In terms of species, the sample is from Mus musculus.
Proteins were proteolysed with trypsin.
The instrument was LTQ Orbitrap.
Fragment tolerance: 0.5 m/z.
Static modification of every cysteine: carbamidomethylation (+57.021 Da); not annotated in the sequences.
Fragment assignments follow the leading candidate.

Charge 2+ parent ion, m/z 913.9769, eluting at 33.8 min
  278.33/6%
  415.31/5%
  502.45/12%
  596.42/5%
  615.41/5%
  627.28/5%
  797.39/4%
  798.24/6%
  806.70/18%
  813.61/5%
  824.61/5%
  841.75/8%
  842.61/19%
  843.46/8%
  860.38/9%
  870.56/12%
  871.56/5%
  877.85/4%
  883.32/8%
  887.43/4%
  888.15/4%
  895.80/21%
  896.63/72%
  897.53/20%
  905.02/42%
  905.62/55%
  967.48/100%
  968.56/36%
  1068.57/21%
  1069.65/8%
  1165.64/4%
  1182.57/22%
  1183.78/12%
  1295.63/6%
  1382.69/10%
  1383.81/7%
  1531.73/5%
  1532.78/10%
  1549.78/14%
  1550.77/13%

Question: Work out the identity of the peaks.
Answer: y2 278.33, y3 415.31, y4 502.45, y5 615.41, y7 813.61, y9 967.48, y10 1068.57, y11 1182.57, y12 1295.63, y13 1382.69, y15^2+ 806.70, b8 860.38, b15 1549.78, y11-17 1165.64, y15-18^2+ 797.39, b6-18 627.28, b15-18 1531.73, b15-17 1532.78, y8 or y16^2+ 870.56, precursor-18^2+ 905.02, y9 iso1 968.56, y10 iso1 1069.65, y13 iso1 1383.81, b15 iso1 1550.77

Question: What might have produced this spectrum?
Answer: SQTQSLNTPGPTLSHPR[Label:13C(6)]
Match probability: 99%

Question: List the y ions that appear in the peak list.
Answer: y2, y3, y4, y5, y7, y9, y10, y11, y12, y13 and y15.

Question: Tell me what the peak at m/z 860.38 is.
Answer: m/z 860.38 represents b8, namely the first 8 residues (SQTQSLNT), charge 1+.